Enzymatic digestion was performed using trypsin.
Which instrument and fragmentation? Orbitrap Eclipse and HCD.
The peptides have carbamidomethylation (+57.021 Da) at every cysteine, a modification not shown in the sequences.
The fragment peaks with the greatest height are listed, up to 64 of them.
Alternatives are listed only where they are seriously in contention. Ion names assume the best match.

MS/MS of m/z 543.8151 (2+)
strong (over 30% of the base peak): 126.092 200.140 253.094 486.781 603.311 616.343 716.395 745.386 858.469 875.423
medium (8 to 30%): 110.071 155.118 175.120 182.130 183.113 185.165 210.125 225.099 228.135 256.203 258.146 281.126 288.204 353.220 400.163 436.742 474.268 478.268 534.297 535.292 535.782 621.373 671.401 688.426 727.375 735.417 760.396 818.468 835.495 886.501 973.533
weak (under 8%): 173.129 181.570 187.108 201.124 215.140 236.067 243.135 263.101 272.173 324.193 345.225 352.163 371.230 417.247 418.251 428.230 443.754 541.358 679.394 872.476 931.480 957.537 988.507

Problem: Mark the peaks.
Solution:
175.120 y1 +R
345.225 y2 +K[Acetyl]
474.268 y3 +E
603.311 y4 +E
716.395 y5 +L
886.501 y6 +K[Acetyl]
443.754 y6(2+)
973.533 y7 +S
201.124 b2 +LS
371.230 b3 +K[Acetyl]
478.268 y7-H2O(2+)
183.113 b2-H2O
353.220 b3-H2O
173.129 a2
126.092 immonium K(ac)-NH3

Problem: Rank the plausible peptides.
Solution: {"LSK[Acetyl]LEEK[Acetyl]R": 0.90}

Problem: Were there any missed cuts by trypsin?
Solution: Zero.

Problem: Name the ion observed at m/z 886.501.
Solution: What appears at m/z 886.501 is y6, namely the last 6 residues (KLEEKR), charge 1+.

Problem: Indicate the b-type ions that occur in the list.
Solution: b2 and b3.

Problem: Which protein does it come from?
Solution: RNA-binding protein NAB6 (NAB6, Q03735), residues 886 to 893.